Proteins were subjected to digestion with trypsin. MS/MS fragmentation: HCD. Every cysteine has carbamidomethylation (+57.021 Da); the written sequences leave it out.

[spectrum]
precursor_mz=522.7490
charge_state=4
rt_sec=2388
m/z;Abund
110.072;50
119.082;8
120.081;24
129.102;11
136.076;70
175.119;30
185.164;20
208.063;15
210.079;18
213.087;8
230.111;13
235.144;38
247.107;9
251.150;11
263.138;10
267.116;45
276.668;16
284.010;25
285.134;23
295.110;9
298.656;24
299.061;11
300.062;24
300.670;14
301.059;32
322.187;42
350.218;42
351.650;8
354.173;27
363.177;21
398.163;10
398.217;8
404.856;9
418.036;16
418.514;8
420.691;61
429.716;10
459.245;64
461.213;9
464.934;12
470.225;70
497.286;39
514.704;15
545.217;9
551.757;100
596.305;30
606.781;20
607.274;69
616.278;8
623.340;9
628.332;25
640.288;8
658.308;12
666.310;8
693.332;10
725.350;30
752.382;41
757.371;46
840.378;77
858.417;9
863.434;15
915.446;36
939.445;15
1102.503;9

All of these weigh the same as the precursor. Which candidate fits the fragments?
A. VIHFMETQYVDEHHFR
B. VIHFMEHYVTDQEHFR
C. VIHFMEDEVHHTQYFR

Answer: A
Totals of matched b and y ions: 20 for A, 8 for B and 7 for C.

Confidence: 99%
Ions assigned: 175.119 is y1, 322.187 is y2, 459.245 is y3, 596.305 is y4, 298.656 is y4 2+, 725.350 is y5, 363.177 is y5 2+, 840.378 is y6, 420.691 is y6 2+, 939.445 is y7, 470.225 is y7 2+, 1102.503 is y8, 551.757 is y8 2+, 666.310 is y10 2+, 350.218 is b3, 497.286 is b4, 628.332 is b5, 757.371 is b6, 858.417 is b7, 429.716 is b7 2+, 354.173 is y5-H2O 2+, 606.781 is y9-H2O 2+, 607.274 is y9-NH3 2+, 185.164 is a2, 235.144 is internal YV-CO, 251.150 is internal IH, 263.138 is internal YV, 285.134 is internal HF, 398.217 is internal IHF, 545.217 is internal HFME, 110.072 is imm H, 120.081 is imm F, 136.076 is imm Y